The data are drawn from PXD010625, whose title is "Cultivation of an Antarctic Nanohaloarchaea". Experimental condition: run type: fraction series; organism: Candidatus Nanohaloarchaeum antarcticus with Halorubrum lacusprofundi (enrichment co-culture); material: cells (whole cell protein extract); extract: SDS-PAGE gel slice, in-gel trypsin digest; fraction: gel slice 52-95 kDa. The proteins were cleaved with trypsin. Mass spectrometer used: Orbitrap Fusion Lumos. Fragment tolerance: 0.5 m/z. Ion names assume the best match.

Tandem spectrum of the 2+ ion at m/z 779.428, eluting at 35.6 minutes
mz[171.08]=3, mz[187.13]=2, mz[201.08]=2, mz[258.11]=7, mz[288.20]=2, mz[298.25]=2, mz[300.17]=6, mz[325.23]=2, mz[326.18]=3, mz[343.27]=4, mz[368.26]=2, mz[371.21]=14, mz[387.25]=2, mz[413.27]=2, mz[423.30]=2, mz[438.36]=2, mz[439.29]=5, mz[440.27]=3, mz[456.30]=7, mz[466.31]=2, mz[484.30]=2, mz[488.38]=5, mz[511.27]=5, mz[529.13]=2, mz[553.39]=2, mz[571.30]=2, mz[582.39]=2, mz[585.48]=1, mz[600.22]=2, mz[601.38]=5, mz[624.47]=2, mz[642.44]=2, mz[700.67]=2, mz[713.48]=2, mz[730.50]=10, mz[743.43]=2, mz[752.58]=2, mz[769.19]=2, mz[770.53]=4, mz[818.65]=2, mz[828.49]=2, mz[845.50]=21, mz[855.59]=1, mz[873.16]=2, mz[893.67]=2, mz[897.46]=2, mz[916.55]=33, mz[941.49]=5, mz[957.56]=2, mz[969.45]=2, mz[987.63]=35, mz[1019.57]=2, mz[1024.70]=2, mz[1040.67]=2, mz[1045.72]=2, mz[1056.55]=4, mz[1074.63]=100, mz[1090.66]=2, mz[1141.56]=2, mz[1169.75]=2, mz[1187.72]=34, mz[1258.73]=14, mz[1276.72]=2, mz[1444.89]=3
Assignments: 288.20 (y2), 488.38 (y4), 601.38 (y5), 730.50 (y6), 845.50 (y7), 916.55 (y8), 987.63 (y9), 1074.63 (y10), 1187.72 (y11), 1258.73 (y12), 1444.89 (y14), 171.08 (b2), 300.17 (b3), 371.21 (b4), 484.30 (b5), 571.30 (b6), 642.44 (b7), 1056.55 (y10-H2O), 1169.75 (y11-H2O), 466.31 (b5-H2O), 553.39 (b6-H2O), 343.27 (a4), 456.30 (a5), 770.53 (p-H2O++)
Likeliest peptide: LGEALSAADEITVLR (high)
Theoretical neutral mass: 1556.8410 Da | Explained intensity: 79% | Bonds covered: 12 of 14 | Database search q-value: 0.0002